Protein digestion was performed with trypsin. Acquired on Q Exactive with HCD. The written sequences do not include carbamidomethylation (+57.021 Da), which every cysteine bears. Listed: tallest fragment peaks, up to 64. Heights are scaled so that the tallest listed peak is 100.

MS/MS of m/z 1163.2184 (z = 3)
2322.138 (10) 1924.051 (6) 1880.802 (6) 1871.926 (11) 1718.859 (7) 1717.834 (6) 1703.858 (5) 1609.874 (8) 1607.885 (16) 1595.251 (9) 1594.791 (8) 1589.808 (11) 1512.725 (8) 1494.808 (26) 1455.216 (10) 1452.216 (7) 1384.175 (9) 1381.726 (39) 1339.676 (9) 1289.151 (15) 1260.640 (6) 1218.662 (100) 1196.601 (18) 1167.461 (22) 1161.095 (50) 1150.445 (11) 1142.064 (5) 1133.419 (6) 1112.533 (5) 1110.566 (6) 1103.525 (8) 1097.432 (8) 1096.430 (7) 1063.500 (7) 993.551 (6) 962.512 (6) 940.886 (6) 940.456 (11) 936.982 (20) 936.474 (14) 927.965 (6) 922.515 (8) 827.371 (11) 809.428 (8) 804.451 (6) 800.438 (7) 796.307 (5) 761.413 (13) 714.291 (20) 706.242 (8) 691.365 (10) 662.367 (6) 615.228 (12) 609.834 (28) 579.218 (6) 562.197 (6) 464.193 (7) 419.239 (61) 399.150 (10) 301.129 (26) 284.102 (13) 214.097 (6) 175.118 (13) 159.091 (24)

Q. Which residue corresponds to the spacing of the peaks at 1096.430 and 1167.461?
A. Spacing 71.031 -> alanine (A), residue mass 71.037.

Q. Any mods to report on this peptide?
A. Modifications to report: none.

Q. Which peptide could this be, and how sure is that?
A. WNYDGSSTGQAPGEDSEVILYPQAIFKDPFR, 99%

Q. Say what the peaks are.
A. 175.118 is y1 +R, 419.239 is y3 +PF, 662.367 is y5 +KD, 809.428 is y6 +F, 922.515 is y7 +I, 993.551 is y8 +A, 1218.662 is y10 +PQ, 609.834 is y10++, 1381.726 is y11 +Y, 691.365 is y11++, 1494.808 is y12 +L, 1607.885 is y13 +I, 804.451 is y13++, 1161.095 is y20++, 1196.601 is y21++ +A, 1260.640 is y22++ +Q, 1289.151 is y23++ +G, 1339.676 is y24++ +T, 1455.216 is y27++ +GSS, 1512.725 is y28++ +D, 301.129 is b2 +WN, 464.193 is b3 +Y, 579.218 is b4 +D, 1096.430 is b10, 1167.461 is b11 +A, 284.102 is b2-NH3, 562.197 is b4-NH3, 706.242 is b6-NH3, 1150.445 is b11-NH3, 399.150 is int(PGED), 615.228 is int(PGEDSE), 159.091 is imm(W), 1097.432 is b10 iso1

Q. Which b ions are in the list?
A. b2, b3, b4, b10 and b11.